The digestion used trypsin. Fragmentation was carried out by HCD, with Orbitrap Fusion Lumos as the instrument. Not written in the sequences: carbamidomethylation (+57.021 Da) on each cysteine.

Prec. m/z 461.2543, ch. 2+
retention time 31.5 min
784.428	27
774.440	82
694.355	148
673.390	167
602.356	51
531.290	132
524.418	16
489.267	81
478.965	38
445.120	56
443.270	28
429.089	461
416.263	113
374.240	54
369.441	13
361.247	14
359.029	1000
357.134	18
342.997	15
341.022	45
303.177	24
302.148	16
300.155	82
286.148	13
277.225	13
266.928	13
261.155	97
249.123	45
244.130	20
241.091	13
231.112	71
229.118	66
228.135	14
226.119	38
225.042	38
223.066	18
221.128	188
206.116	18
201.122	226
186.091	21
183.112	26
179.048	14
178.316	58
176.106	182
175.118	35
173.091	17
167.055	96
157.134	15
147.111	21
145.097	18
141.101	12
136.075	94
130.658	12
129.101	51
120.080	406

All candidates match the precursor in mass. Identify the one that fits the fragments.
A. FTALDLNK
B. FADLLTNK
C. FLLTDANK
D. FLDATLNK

Choice A, FTALDLNK.

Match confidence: 0.99
Peak assignments: {"imm. F": 120.08, "y1-18": 129.10, "y1": 147.11, "a2": 221.13, "b2-18": 231.11, "y2-17": 244.13, "b2": 249.12, "y2": 261.16, "internal-ALD": 300.16, "b3-18": 302.15, "y3": 374.24, "y4": 489.27, "y5": 602.36, "y6": 673.39, "y7": 774.44}